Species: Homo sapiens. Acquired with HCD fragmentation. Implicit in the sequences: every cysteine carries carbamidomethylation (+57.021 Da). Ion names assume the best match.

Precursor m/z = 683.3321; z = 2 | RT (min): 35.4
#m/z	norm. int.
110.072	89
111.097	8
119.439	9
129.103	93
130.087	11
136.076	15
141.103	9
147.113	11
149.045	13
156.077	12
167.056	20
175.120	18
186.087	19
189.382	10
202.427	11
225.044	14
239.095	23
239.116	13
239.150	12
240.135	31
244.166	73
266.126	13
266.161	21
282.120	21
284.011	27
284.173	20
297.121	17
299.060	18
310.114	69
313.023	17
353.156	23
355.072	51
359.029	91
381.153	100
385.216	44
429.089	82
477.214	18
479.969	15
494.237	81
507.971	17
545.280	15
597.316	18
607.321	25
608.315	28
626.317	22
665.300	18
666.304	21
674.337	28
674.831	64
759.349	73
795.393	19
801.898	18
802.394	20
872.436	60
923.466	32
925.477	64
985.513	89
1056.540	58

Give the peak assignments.
147.113 (y1), 284.173 (y2), 385.216 (y3), 759.349 (y6), 872.436 (y7), 985.513 (y8), 1056.540 (y9), 597.316 (y10++), 310.114 (b3), 381.153 (b4), 494.237 (b5), 607.321 (b6), 129.103 (y1-H2O), 130.087 (y1-NH3), 266.161 (y2-H2O), 477.214 (b5-NH3), 282.120 (a3), 353.156 (a4), 674.337 (precursor-H2O++), 674.831 (precursor-NH3++), 239.116 (TH internal), 266.126 (GHA internal), 110.072 (imm. H)

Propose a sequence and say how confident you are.
  N(deam)GHALLMQDTHK (near certain, 99%)